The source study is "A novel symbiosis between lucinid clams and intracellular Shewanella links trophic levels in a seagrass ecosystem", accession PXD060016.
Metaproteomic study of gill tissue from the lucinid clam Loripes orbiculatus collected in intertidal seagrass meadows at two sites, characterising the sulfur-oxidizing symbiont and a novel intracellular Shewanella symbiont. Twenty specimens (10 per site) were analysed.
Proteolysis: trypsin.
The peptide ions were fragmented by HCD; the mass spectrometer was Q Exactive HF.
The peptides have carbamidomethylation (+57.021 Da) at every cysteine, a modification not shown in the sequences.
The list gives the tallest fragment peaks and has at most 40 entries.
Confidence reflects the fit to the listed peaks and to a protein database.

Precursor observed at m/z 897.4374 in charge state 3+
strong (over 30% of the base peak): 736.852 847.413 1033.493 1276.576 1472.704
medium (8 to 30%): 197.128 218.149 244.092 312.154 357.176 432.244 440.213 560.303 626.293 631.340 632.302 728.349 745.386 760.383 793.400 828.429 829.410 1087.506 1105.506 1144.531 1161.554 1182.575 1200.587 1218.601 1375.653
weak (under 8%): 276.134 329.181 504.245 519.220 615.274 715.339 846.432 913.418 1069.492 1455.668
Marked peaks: y2 +AK (218.149), y4 +DV (432.244), y5 +Q (560.303), y6 +A (631.340), y7 +E (760.383), y8 +S (847.413), y9 +W (1033.493), y10 +Q (1161.554), y11 +D (1276.576), y12 +V (1375.653), y13 +P (1472.704), y13(2+) (736.852), y14(2+) +L (793.400), b3 +IDQ (357.176), b4 +F (504.245), b5 +Q (632.302), b6 +L (745.386), b7 +T (846.432), b10 +N(deam)GS (1105.506), b11 +L (1218.601), y10-NH3 (1144.531), y13-NH3 (1455.668), b5-NH3 (615.274), b7-H2O (828.429), b7-NH3 (829.410), b10-H2O (1087.506), b11-H2O (1200.587), a3 (329.181), internal-PV (197.128), internal-DQ (244.092), internal-QF (276.134), internal-PVD (312.154), internal-PVDQ (440.213), internal-DQFQ (519.220), internal-PVDQW (626.293)
Peptide call: IDQFQLTN(deam)GSLPVDQWSEAQDVAK (95%)
Mods: deamidation on N8
Chemical formula: C118H180N30O42
Calculated monoisotopic mass: 2689.2871 Da
Error: +1.2 ppm
Explained intensity: 94%
Cleavages seen: 17 of 23
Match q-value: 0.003
From protein: Uncharacterized protein (JAZ07_24795, A0A9E4N8T6)
Neutral mass: 2689.290 Da
Residues whose order the peaks leave open: I1-Q3, N8-S10, D21-V22, A23-K24